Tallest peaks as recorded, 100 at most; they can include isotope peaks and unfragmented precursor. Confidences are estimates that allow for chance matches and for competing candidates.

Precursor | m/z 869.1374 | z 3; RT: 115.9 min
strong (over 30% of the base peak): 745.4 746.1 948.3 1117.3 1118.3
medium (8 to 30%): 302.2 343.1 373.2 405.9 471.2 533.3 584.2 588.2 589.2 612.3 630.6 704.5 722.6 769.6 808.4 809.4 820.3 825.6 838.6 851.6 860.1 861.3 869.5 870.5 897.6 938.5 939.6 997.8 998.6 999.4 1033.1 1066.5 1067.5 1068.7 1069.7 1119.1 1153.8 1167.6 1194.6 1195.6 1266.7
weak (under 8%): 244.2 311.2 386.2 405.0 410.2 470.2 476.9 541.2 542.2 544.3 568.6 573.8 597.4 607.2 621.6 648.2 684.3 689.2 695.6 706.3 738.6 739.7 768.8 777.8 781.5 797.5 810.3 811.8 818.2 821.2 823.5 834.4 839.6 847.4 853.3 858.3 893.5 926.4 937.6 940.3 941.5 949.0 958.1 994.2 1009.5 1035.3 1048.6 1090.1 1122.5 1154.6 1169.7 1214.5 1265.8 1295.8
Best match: DGEAPAAVTSAQVIKPPLIFVDPNR (very high, 99%)
Modified residues: none; Molecular formula: C117H189N31O36; Cleavages seen: 10 of 24; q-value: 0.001; Source protein: Treacle protein (TCOF1, Q13428); Protein positions: 942-966; Species: Homo sapiens; Peptide ends: one end was not made by the enzyme
Interpreted peaks:
1117.3: y21(2+)
745.4: y21(3+)
948.3: y17(2+)
997.8: y18(2+)
302.2: b3
897.6: y16(2+)
1033.1: y19(2+)
1167.6: y10
612.3: b7
373.2: b4
584.2: a7 or y10(2+)
541.2: b6
386.2: y3
1295.8: y11
470.2: b5

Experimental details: The material is from Homo sapiens. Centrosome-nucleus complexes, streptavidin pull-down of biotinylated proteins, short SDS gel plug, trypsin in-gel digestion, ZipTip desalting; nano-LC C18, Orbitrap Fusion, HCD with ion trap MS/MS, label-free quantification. The sample: strain: HEK293 Flp-In T-REx; material: centrosome-nucleus complexes; extract: streptavidin pull-down (BioID). Proteins were cut into peptides with trypsin. Precursors were fragmented using CID; instrument: Orbitrap Fusion. Fragment masses are of low resolution, good to about 0.5 m/z.